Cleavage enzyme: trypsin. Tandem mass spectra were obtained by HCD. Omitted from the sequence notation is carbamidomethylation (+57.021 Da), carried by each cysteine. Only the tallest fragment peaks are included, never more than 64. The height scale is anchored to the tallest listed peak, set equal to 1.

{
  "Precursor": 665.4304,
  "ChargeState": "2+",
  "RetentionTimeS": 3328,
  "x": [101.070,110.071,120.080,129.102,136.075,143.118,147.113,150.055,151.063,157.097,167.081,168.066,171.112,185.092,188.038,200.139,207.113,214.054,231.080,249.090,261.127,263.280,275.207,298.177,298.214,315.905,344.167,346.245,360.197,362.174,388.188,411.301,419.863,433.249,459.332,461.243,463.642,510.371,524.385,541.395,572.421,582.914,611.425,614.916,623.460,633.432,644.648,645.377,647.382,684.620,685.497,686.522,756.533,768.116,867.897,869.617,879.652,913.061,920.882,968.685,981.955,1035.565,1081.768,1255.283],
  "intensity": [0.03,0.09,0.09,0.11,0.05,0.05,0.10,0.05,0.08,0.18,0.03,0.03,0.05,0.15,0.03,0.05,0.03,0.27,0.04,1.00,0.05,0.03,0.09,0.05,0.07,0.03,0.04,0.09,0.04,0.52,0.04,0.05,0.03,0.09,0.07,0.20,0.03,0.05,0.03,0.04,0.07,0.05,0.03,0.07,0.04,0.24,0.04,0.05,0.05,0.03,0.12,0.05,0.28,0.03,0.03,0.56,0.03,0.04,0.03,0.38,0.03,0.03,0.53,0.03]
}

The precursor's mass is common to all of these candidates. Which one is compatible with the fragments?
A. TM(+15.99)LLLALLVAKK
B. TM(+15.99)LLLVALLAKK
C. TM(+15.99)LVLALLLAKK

TM(+15.99)LVLALLLAKK (C). b and y ions matched: 9 for A, 11 for B and 13 for C.

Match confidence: 99%
Fragment assignments:
y1	147.113
y2	275.207
y3	346.245
y4	459.332
y6	685.497
y7	756.533
y8	869.617
y9	968.685
y10	1081.768
y10++	541.395
b2	249.090
b3	362.174
b4	461.243
y1-H2O	129.102
b2-CH4SO	185.092
b2-H2O	231.080
b3-CH4SO	298.177
b3-H2O	344.167
a4	433.249
precursor-CH4SO++	633.432
int AK	200.139
int M(+15.99)L	261.127
int LAL	298.214
int M(+15.99)LV	360.197